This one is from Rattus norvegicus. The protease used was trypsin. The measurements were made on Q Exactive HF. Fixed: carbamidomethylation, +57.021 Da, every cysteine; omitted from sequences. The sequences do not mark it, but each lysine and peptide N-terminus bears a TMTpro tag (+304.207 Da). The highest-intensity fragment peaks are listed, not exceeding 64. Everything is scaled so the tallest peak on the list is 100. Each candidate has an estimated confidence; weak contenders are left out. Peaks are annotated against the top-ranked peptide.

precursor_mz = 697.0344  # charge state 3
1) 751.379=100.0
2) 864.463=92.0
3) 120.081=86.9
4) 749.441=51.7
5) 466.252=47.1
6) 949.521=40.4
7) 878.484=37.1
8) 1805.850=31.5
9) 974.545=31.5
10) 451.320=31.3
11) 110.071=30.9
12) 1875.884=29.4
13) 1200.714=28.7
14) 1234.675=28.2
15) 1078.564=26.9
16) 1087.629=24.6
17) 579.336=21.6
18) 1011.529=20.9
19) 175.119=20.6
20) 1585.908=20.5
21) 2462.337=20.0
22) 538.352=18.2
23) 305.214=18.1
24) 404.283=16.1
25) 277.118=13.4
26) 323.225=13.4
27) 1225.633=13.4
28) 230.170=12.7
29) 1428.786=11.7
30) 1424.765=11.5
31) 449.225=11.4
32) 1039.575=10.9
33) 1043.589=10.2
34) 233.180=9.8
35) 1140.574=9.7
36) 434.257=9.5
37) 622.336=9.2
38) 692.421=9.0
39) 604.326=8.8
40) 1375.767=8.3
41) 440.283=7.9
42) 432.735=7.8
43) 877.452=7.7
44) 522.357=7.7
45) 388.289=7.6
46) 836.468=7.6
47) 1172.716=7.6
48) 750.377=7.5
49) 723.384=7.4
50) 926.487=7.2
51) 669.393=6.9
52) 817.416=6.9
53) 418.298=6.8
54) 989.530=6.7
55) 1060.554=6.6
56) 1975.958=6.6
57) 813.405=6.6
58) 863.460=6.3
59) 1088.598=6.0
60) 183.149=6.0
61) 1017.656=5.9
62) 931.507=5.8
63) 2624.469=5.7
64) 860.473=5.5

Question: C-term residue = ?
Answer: It is arginine (R).

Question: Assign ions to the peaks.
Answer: 175.119 y1 +R, 466.252 y4 +PGH, 579.336 y5 +L, 692.421 y6 +I, 749.441 y7 +G, 878.484 y8 +E, 949.521 y9 +A, 1078.564 y10 +E, 1225.633 y11 +F, 434.257 b1 +E, 622.336 b3 +ST, 751.379 b4 +E, 864.463 b5 +L, 1011.529 b6 +F, 1140.574 b7 +E, 449.225 y4-NH3, 860.473 y8-H2O, 931.507 y9-H2O, 1060.554 y10-H2O, 604.326 b3-H2O, 723.384 a4, 836.468 a5, 277.118 internal-FE, 110.071 imm(H), 120.081 imm(F), 305.214 cleaved tag

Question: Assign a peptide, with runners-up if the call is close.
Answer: {"ESTELFEAEGILPGHR": "very strong"}

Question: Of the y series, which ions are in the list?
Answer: y1, y4, y5, y6, y7, y8, y9, y10 and y11.

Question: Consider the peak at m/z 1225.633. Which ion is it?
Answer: What appears at m/z 1225.633 is y11, namely the last 11 residues (FEAEGILPGHR), charge 1+.

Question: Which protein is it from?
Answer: NADH:ubiquinone oxidoreductase subunit V3 (Ndufv3, G3V644), residues 269 to 284.

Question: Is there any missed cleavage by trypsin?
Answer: None were missed.